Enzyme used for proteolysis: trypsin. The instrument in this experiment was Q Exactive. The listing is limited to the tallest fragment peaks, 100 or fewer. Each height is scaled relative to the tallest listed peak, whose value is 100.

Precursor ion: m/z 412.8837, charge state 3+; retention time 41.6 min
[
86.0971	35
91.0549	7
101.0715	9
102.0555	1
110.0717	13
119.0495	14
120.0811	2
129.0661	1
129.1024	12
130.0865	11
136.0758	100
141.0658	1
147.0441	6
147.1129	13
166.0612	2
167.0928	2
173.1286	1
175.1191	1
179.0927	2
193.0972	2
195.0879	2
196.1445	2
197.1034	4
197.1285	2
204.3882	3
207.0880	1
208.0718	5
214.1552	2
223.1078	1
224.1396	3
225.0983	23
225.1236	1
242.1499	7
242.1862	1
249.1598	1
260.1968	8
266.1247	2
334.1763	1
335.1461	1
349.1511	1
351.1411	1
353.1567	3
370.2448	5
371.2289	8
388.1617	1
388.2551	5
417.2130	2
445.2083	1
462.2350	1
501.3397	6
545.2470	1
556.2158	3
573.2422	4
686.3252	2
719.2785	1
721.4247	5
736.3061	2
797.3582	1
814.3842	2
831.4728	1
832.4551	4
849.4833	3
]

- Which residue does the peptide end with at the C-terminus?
  It is lysine (K).

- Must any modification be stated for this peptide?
  Modifications to report: none.

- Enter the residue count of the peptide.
  10 residues long.

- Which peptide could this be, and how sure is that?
  YSHQGYIQIK
Estimated confidence: near certain, 99%
Alternatives: none found

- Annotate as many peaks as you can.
  immonium L/I	86.10
immonium Q	101.07
immonium H	110.07
y1-H2O	129.10
y1-NH3	130.09
immonium Y	136.08
y1	147.11
int(SH-CO)	197.10
int(SH-H2O)	207.09
int(IQ-CO)	214.16
a2	223.11
int(SH)	225.10
int(IQ)	242.15
y2-H2O	242.19
y2	260.20
int(HQ)	266.12
int(GYI)	334.18
int(SHQ-H2O)	335.15
int(QGY)	349.15
int(SHQ)	353.16
y3-H2O	370.24
y3-NH3	371.23
b3	388.16
y3	388.26
int(QGYI)	462.24
y4	501.34
a5	545.25
b5-NH3	556.22
b5	573.24
b6-NH3	719.28
y6	721.42
b6	736.31
y7-NH3	832.46
y7	849.48